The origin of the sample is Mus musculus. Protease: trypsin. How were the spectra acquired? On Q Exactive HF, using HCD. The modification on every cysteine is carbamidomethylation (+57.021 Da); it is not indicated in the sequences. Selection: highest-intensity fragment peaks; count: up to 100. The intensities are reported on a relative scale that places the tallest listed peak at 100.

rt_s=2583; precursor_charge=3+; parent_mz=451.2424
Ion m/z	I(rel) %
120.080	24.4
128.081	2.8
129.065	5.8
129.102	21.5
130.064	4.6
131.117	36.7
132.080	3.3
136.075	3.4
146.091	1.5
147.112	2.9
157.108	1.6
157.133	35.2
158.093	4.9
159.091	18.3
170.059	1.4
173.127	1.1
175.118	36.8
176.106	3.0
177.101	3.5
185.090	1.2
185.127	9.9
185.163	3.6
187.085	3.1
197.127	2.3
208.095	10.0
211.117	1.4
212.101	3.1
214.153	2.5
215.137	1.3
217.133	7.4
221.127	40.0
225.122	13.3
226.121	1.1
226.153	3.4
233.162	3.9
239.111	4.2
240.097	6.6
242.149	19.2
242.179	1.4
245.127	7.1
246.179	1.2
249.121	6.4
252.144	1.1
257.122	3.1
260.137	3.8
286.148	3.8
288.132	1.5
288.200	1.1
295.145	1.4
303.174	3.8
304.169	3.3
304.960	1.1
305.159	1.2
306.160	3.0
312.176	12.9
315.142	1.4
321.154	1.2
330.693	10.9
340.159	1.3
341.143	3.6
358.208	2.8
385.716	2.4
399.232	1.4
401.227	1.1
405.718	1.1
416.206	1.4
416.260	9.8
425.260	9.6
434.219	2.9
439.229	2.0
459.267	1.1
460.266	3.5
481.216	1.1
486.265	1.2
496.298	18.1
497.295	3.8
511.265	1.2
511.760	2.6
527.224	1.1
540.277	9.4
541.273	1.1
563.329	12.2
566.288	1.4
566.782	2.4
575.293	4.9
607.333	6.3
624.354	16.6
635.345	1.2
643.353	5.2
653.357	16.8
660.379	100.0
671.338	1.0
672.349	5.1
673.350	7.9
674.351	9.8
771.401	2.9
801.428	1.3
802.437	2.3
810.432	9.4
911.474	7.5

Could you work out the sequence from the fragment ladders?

The neutral mass calculated from the precursor m/z 451.2424 and charge 3+ is 1350.705 Da.

y series, read from the C-terminus, beginning at water plus a proton (19.018):
y1 175.118: +156.100 = R
y2 312.176: +137.058 = H
y3 425.260: +113.084 = L/I
y4 496.298: +71.038 = A
y5 624.354: +128.056 = Q
y6 810.432: +186.078 = W
y7 911.474: +101.042 = T
Taking the last y ion from MH+ leaves 440.24 = a gap (residues unknown)

So far the sequence reads (440.24 Da)TWQALHR, with masses in place of the unread parts. Any L could be I.

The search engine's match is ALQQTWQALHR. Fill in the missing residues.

ALQQ weighs 440.238, for the gap of 440.24.
The whole peptide comes to 1350.716 Da, against 1350.705 measured.

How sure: high, 99%
Matched peaks:
| m/z | ion |
|---|---|
| 175.118 | y1 |
| 312.176 | y2 |
| 425.260 | y3 |
| 496.298 | y4 |
| 624.354 | y5 |
| 810.432 | y6 |
| 405.718 | y6++ |
| 911.474 | y7 |
| 185.127 | b2 |
| 157.108 | y1-H2O |
| 158.093 | y1-NH3 |
| 607.333 | y5-NH3 |
| 304.169 | y5-NH3++ |
| 511.265 | y8-H2O++ |
| 511.760 | y8-NH3++ |
| 575.293 | y9-H2O++ |
| 157.133 | a2 |
| 159.091 | imm(W) |